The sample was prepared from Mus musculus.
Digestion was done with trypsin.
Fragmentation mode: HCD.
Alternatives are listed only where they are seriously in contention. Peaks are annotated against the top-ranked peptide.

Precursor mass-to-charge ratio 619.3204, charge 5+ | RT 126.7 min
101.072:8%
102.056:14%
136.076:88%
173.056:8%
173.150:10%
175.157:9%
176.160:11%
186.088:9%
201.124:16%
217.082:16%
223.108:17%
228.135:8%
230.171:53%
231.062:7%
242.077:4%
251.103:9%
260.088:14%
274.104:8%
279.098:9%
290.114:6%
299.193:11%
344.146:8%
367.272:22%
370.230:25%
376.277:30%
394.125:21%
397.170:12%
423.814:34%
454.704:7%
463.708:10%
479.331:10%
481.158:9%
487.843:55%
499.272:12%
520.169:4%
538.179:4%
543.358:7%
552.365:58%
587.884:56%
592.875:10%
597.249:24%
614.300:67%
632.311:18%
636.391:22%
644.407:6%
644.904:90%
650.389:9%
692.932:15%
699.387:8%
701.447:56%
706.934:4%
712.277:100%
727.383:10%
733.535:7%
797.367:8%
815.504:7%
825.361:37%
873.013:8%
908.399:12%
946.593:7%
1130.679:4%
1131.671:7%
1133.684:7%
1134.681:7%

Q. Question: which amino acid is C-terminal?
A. Lysine [K].

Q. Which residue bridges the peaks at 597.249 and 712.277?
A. Subtraction gives 115.028, which matches the residue mass of aspartate (D) (115.027).

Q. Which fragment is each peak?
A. 376.277 = y1, 733.535 = y2, 367.272 = y2++, 423.814 = y3++, 487.843 = y4++, 552.365 = y5++, 587.884 = y6++, 644.904 = y7++, 701.447 = y8++, 815.504 = y10++, 873.013 = y11++, 397.170 = b1, 597.249 = b3, 712.277 = b4, 825.361 = b5, 479.331 = y4-NH3++, 543.358 = y5-H2O++, 636.391 = y7-NH3++, 692.932 = y8-NH3++, 370.230 = b2-H3PO4, 499.272 = b3-H3PO4, 614.300 = b4-H3PO4, 727.383 = b5-H3PO4, 908.399 = b6-H2O, 797.367 = a5, 173.056 = internal-DG, 186.088 = internal-NA, 217.082 = internal-TD, 223.108 = internal-SY-CO, 228.135 = internal-LN, 231.062 = internal-DD, 242.077 = internal-DGS-H2O, 251.103 = internal-SY, 260.088 = internal-DGS, 274.104 = internal-TDG, 279.098 = internal-YD, 344.146 = internal-DDI, 394.125 = internal-YDD, 481.158 = internal-SYDD, 101.072 = Imm-Q, 102.056 = Imm-E, 136.076 = Imm-Y, 230.171 = cleaved tag

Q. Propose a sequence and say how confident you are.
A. (+229.16)-S(+79.97)AEDLTDGSYDDILNAEQLK(+229.16)K(+229.16)
Confidence: firm, 99%
Could also be: none in contention